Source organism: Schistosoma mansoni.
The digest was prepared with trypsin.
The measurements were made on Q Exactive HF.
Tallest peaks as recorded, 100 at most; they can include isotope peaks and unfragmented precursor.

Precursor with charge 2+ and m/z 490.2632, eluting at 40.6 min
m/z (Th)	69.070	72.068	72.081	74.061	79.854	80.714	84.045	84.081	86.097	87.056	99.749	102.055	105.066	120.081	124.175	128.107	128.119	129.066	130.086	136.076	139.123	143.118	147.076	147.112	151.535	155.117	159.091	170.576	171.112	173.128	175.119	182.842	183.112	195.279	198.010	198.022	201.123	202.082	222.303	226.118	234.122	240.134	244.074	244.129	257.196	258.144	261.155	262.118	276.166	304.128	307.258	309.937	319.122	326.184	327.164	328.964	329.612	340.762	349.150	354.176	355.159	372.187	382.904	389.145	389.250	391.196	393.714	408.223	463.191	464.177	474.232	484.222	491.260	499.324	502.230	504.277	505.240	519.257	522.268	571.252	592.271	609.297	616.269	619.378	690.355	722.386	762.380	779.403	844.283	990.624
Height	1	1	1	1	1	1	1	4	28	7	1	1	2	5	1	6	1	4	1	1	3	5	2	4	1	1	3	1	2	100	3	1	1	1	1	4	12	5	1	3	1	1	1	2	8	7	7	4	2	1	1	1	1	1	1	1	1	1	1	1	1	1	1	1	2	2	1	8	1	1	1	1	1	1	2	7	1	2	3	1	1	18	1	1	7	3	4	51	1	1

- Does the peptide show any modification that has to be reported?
  No, there is none to report.

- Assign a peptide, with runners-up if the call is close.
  {"SIGLSNFNK": "confident"}

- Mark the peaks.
  84.081 -> imm(K-NH3) | 86.097 -> imm(L/I) | 87.056 -> imm(N) | 120.081 -> imm(F) | 130.086 -> y1-NH3 | 143.118 -> internal IG-CO | 147.112 -> y1 | 171.112 -> internal IG | 173.128 -> a2 | 183.112 -> b2-H2O | 201.123 -> b2 | 202.082 -> internal SN | 234.122 -> internal NF-CO | 240.134 -> b3-H2O | 244.129 -> y2-NH3 | 258.144 -> b3 | 261.155 -> y2 | 262.118 -> internal NF | 349.150 -> internal SNF | 372.187 -> internal GLSN | 391.196 -> y3-NH3 | 408.223 -> y3 | 463.191 -> internal SNFN | 505.240 -> y4-NH3 | 522.268 -> y4 | 592.271 -> y5-NH3 | 609.297 -> y5 | 722.386 -> y6 | 762.380 -> y7-NH3 | 779.403 -> y7